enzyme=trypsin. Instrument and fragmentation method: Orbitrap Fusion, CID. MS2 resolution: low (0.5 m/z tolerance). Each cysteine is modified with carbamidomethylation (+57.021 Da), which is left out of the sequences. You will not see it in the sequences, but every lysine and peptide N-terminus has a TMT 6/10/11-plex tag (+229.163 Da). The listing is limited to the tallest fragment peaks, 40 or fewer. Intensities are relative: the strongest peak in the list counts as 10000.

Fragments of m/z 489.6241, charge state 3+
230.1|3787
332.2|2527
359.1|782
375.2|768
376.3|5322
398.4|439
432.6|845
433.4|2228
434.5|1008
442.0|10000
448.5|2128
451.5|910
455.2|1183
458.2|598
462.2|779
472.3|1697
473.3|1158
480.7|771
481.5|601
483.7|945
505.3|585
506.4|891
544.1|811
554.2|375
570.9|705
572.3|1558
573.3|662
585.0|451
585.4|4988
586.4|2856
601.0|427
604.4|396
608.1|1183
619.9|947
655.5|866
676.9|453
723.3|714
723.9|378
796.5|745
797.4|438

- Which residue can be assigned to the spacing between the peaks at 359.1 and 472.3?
  The distance between the peaks is 113.2, which fits the residue mass of leucine or isoleucine (L/I), 113.1.

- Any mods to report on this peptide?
  Modifications to report: none.

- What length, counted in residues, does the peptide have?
  Its length is 12 residues.

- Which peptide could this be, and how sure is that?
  {"ELIPGGVNSPVR": "very high, 99%"}

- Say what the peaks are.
  442.0 -> y9(2+), 585.4 -> b3, 230.1 -> y4(2+), 448.5 -> b7(2+), 472.3 -> b2, 572.3 -> y5, 483.7 -> p-18(3+), 359.1 -> b1, 796.5 -> b6, 573.3 -> y5 iso1, 458.2 -> y4, 505.3 -> b8(2+), 797.4 -> b6 iso1, 554.2 -> y5-18